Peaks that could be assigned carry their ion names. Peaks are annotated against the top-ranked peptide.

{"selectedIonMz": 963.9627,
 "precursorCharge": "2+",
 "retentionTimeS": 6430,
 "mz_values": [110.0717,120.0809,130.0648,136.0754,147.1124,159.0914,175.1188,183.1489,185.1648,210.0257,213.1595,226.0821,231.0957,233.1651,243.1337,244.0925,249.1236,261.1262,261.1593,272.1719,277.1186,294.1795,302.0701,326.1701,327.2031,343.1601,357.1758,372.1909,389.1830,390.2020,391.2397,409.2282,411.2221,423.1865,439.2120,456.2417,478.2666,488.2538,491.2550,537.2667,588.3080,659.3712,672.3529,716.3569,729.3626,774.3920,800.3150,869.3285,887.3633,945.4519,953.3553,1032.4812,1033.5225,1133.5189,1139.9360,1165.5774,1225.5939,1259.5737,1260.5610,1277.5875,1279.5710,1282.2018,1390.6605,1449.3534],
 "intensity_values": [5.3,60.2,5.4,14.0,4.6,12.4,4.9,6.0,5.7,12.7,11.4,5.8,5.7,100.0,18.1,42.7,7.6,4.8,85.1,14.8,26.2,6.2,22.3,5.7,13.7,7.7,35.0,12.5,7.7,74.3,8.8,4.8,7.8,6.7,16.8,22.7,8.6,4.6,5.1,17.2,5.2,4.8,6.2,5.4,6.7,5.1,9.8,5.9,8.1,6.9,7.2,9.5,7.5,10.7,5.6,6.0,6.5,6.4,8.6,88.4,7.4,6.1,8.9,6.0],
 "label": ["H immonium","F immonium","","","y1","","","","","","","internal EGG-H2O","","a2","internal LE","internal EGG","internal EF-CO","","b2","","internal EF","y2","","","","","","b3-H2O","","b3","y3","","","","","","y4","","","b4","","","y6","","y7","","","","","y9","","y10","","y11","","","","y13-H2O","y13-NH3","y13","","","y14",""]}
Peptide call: FLEFIGSTSSEGGHSPFK
P(correct): 99%
PTMs: none
Error: -2.6 ppm
Cleavages seen: 13 of 17

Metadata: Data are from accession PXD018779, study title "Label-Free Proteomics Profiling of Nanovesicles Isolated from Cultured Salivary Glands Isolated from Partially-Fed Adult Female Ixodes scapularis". Biological source: Ixodes scapularis. Experimental condition: material: salivary gland extracellular vesicles; time: partially fed adult female, 24 hours ex vivo culture; medium: L15C300 vesicle-free medium; extract: sucrose gradient vesicle fraction. Digestion enzyme: trypsin. Instrument of acquisition: Q Exactive HF.